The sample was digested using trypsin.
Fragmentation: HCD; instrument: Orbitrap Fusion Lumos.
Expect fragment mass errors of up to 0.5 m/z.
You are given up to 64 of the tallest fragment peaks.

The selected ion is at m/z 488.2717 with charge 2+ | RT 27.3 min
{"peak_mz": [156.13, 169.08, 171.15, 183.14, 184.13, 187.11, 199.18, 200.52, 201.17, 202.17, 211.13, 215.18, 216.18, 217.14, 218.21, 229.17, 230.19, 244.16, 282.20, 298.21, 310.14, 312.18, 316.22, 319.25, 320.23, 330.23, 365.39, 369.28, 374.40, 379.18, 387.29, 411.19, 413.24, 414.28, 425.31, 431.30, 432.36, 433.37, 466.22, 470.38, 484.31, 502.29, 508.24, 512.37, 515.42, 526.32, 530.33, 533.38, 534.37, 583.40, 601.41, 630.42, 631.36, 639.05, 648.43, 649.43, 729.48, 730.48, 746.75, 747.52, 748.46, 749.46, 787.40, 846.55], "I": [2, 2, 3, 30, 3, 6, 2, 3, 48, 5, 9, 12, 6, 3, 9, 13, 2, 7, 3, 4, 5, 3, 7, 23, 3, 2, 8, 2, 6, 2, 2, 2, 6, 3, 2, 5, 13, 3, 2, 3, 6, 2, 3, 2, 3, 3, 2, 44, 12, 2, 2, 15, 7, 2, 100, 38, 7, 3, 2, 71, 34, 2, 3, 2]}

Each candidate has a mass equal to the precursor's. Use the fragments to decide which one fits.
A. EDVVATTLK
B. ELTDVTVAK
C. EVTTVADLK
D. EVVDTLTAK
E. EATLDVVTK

Best fit: D

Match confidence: 0.99
Annotated peaks: {"648.43": "y6", "747.52": "y7", "201.17": "a2", "533.38": "y5", "649.43": "y6 isotope", "748.46": "y7 isotope", "319.25": "y3", "630.42": "y6-H2O", "229.17": "b2", "432.36": "y4", "534.37": "y5 isotope", "218.21": "y2", "211.13": "b2-H2O", "365.39": "y7-H2O++", "729.48": "y7-H2O", "310.14": "b3-H2O", "526.32": "b5-H2O", "515.42": "y5-H2O", "433.37": "y4 isotope", "846.55": "y8", "425.31": "b4-H2O"}